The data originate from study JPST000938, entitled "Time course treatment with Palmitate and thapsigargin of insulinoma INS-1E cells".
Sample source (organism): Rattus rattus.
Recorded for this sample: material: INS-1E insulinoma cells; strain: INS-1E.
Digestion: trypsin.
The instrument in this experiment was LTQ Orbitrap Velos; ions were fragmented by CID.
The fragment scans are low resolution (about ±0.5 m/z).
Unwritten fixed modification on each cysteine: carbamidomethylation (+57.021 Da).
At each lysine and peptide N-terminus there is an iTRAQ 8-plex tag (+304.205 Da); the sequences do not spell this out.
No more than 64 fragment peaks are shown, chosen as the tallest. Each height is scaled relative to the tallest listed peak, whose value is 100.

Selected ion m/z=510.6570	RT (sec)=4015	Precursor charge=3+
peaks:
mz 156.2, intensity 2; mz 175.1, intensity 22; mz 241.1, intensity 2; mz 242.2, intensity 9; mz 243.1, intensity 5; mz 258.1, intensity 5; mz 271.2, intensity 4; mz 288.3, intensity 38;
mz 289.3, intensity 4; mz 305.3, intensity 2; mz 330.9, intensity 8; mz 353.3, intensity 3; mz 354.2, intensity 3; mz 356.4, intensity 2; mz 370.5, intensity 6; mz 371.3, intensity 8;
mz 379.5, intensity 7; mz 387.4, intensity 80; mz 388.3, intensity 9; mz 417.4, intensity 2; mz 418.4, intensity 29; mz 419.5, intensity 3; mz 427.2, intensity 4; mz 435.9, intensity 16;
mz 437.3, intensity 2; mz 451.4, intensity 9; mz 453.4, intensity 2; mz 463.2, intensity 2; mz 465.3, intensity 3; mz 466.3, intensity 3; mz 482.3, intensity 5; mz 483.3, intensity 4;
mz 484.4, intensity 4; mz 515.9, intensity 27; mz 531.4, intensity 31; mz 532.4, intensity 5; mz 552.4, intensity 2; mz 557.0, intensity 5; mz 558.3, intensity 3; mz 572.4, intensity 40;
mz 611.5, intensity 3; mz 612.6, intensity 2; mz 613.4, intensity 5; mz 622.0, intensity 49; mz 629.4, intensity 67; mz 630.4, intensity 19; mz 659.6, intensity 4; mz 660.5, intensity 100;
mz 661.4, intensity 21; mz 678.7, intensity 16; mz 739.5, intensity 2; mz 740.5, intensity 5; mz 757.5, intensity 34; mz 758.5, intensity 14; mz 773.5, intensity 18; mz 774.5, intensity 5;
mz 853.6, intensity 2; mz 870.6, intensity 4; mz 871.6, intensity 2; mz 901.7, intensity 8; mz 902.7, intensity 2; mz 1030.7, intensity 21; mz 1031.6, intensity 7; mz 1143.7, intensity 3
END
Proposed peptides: {"LLELQELVLR": "99%"}
Mass error: -0.2 ppm
Share of listed intensity explained: 87%
Protein match: Golgin subfamily A member 2 (Golga2, Q62839)
Protein positions: 878-887
Measured neutral mass: 1528.949 Da
Fragment matches:
y1 175.1
y2 288.3
y3 387.4
y5 629.4
y6 757.5
y6++ 379.5
y7 870.6
y7++ 435.9
y9++ 557.0
b1 418.4
b2 531.4
b3 660.5
b4 773.5
b5 901.7
b5++ 451.4
b6 1030.7
b6++ 515.9
b7 1143.7
b7++ 572.4
b8++ 622.0
b9++ 678.7
y2-NH3 271.2
y6-H2O 739.5
y6-NH3 740.5
y3 M+1 388.3
b1 M+1 419.5
b2 M+1 532.4
y5 M+1 630.4
b3 M+1 661.4
y6 M+1 758.5
b4 M+1 774.5
y7 M+1 871.6
b5 M+1 902.7
b6 M+1 1031.6